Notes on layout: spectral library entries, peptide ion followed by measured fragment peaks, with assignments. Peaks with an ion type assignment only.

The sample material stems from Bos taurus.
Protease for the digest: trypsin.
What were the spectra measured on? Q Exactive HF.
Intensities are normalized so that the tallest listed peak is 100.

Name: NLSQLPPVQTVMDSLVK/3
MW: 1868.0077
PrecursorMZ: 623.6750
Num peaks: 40
129.102 23 y1-18
130.086 16 y1-17
147.112 28 y1
169.133 16 int. PV-28
173.127 11 int. LS-28
183.113 25 int. LS-18
183.149 20 int. LP-28
197.128 15 int. PV
200.139 100 a2
201.123 17 int. LS
211.107 9 b2-17
211.144 18 int. LP
216.097 40 int. SQ
228.134 63 b2
242.150 10 int. QL
246.181 14 y2
294.181 20 int. PPV
297.154 9 b3-18
325.186 14 int. PVQ
329.182 13 int. LSQ
422.240 29 int. PPVQ
443.222 16 b4
446.296 30 y4
501.766 13 y9-18^2
523.286 14 int. PPVQT
539.280 13 b5-17
556.306 59 b5
561.323 16 y5
648.353 54 y12-18^2
653.361 22 b6
657.357 69 y12^2
692.362 67 y6
791.432 30 y7
892.475 61 y8
1003.521 23 y9-17
1020.543 25 y9
1198.646 9 y11-18
1216.661 14 y11
1295.715 10 y12-18
1313.721 10 y12
Confidence in the match: near certain, 99%

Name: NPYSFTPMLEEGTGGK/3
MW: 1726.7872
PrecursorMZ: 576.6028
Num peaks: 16
120.081 30 immonium F
129.102 29 y1-18
130.087 12 y1-17
136.076 100 immonium Y
147.113 9 y1
204.135 8 y2
261.155 13 y3
362.206 7 y4
375.165 6 b3
419.222 18 y5
509.743 10 y10^2
548.269 25 y6
677.307 28 y7
692.303 15 b6-18
710.311 22 b6
790.391 22 y8
Confidence in the match: near certain, 99%

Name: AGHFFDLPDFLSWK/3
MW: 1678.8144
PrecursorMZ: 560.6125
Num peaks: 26
120.081 100 immonium F
129.102 55 y1-18
130.086 31 y1-17
147.113 45 y1
159.092 25 immonium W
173.129 18 int. LS-28
185.092 13 int. PD-28
201.124 23 int. LS
213.087 61 int. PD
266.125 26 b3
274.117 14 int. SW
333.192 27 y2
338.148 20 b6^2
360.156 21 int. PDF
385.198 14 a4
413.194 28 b4
420.222 54 y3
446.731 75 y7^2
533.303 25 y4
547.231 19 int. HFFD
675.289 91 b6
680.375 42 y5
760.374 19 a7
788.378 48 b7
795.404 62 y6
892.457 77 y7
Confidence in the match: near certain, 99%

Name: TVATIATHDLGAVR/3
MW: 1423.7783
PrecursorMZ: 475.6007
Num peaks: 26
110.071 8 immonium H
145.097 4 int. AT-28
173.092 8 int. AT
173.128 100 a2
175.119 11 y1
187.144 6 int. TI-28
201.123 33 b2
215.139 5 int. TI
239.113 2 int. TH
268.165 11 int. ATI-18
272.161 3 b3
286.177 4 int. ATI
384.212 13 y7^2
402.248 5 y4
434.736 8 y8^2
461.250 5 y9-18^2
470.255 14 y9^2
515.333 10 y5
526.794 10 y10^2
577.316 7 y11^2
603.833 13 y12-18^2
612.836 20 y12^2
630.356 12 y6
767.414 15 y7
868.464 13 y8
939.501 14 y9
Confidence in the match: near certain, 99%